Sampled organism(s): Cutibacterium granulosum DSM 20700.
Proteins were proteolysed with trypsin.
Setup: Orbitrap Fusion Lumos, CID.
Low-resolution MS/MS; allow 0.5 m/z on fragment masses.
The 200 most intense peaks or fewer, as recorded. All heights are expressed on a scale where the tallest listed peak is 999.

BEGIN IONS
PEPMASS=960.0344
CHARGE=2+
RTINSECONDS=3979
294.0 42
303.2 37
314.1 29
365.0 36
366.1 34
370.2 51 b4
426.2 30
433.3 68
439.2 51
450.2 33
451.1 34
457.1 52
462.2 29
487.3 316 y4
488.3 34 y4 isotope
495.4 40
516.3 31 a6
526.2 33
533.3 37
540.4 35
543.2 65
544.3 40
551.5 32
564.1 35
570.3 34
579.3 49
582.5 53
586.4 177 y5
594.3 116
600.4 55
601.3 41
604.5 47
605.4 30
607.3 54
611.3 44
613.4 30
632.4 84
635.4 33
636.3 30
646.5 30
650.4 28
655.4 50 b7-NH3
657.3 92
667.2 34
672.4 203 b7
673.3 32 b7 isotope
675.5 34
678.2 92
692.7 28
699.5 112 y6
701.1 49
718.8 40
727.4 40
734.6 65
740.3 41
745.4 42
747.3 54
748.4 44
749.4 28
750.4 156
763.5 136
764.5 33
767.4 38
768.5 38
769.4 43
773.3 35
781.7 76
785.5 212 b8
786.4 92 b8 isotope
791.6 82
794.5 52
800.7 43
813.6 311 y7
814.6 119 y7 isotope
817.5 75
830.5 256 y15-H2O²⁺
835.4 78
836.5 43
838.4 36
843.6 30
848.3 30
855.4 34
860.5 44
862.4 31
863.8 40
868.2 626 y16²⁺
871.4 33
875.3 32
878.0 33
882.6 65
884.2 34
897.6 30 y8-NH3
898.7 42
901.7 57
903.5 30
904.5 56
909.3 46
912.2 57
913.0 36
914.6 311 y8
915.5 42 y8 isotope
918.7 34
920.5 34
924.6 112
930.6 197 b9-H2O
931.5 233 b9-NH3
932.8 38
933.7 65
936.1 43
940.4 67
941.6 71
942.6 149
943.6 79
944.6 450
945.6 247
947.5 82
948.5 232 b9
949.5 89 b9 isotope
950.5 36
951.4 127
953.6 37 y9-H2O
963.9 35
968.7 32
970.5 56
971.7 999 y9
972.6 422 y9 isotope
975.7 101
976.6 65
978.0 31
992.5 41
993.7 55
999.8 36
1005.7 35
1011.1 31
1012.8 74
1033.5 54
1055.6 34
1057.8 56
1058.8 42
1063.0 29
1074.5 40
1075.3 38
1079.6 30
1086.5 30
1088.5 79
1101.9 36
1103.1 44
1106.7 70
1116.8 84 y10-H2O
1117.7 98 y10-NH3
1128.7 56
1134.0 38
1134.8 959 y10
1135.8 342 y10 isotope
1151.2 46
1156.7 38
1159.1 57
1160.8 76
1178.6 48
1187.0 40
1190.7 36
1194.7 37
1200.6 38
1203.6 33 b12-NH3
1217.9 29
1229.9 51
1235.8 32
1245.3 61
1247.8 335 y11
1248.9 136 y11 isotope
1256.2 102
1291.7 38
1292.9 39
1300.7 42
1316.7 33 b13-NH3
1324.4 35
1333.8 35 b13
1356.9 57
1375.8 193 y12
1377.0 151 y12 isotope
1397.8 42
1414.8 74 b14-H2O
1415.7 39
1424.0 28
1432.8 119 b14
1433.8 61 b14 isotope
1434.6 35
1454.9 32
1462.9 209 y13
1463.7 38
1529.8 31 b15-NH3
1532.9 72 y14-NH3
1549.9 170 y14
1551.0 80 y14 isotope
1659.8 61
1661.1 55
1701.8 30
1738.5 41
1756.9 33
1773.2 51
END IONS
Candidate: LAGQSSQLYGTNLVNLLK (0.99)
Mods: none
Cleavages seen: 12 of 17
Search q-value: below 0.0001
Neutral mass: 1918.054 Da